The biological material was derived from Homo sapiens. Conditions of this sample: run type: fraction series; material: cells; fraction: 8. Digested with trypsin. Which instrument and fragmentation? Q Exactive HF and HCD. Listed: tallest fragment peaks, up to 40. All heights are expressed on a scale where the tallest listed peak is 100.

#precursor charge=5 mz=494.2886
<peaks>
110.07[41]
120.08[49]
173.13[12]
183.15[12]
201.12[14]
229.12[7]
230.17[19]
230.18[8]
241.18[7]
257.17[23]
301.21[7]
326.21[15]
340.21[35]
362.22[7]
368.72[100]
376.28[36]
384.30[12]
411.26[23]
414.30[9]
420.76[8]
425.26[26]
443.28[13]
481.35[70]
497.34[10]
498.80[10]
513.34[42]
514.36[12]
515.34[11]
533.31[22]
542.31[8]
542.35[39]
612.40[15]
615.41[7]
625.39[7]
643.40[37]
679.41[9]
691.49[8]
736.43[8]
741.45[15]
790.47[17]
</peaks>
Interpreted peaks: 376.28 y_1; 513.34 y_2; 257.17 y_2(2+); 612.40 y_3; 741.45 y_4; 420.76 y_5(2+); 443.28 b_2; 542.35 b_3; 679.41 b_4; 340.21 b_4(2+); 736.43 b_5; 368.72 b_5(2+); 425.26 b_6(2+); 498.80 b_7(2+); 542.31 b_8(2+); 362.22 y_4-H2O(2+); 533.31 b_8-H2O(2+); 514.36 a_3; 173.13 internal-SL-CO; 201.12 internal-SL; 229.12 internal-VE; 110.07 immonium H; 120.08 immonium F; 230.17 intact tag
Leading candidate: [+229.1629]-VNVHGIFSVSSASLVEVHK[+229.1629]
Match probability: 99%
Mods: a TMT 6/10/11-plex tag on the N-terminus and a TMT 6/10/11-plex tag on K19
Elemental formula: C106[13C]8H185N27[15N]2O31
Monoisotopic mass: 2466.4000 Da
Precursor mass error: +2.7 ppm
Matched intensity: 69%
Backbone bonds with an ion: 12 of 18
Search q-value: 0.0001
Source protein: Heat shock 70 kDa protein 4 (HSPA4, P34932)
Neutral mass: 2466.407 Da
Residues the ladder does not order: V1-N2, V9-L14